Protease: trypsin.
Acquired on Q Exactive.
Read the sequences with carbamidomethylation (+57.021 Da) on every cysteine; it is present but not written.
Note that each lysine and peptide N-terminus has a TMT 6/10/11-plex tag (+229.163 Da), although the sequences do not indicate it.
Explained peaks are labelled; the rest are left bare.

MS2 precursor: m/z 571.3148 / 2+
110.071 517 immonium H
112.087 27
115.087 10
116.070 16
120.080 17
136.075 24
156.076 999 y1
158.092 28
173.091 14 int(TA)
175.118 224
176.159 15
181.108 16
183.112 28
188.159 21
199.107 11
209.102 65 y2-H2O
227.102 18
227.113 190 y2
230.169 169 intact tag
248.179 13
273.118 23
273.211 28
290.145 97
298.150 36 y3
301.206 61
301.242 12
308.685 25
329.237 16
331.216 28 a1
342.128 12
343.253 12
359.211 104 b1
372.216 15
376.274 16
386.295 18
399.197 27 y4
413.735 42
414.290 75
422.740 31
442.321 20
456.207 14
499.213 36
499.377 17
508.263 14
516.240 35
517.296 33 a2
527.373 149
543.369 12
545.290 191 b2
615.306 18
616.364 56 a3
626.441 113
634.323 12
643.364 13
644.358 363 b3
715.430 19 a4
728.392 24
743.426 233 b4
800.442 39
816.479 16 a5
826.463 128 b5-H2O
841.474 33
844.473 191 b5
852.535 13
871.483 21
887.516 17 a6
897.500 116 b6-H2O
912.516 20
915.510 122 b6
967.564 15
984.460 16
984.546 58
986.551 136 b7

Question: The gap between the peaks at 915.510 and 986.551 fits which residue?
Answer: The distance between the peaks is 71.041, which fits the residue mass of alanine (A), 71.037.

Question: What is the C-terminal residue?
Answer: Histidine, H.

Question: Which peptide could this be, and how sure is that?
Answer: EWVVTAAH
Posterior probability: 99%

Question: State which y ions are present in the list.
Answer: y1, y2, y3 and y4.